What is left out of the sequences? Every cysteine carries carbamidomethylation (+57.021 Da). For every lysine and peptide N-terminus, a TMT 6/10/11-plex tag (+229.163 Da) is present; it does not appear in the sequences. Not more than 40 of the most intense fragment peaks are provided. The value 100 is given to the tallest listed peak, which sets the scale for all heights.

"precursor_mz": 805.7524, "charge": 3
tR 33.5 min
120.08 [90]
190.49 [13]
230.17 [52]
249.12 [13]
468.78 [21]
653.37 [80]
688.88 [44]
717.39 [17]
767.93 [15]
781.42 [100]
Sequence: GEYKPSGQAGQASTQSLFT
Assignment confidence: 90%
Alternative assignments: none in contention
Formula: C100[13C]8H169N25[15N]2O35 | Mass error: -5.4 ppm | Species: Danio rerio | Order not fixed by the main ion series: G1-K4, P5-Q8, A12-T19
Fragment annotation:
Imm-F 120.08
intact tag 230.17
y2-H2O 249.12
b4++ 468.78
b8++ 653.37
b9++ 688.88
b10++ 717.39
b11++ 781.42

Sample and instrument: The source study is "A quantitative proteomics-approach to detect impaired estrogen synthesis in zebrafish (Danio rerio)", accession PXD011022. The sample originates from Danio rerio. Digestion of the proteins employed trypsin. Tandem mass spectra were obtained on Q Exactive.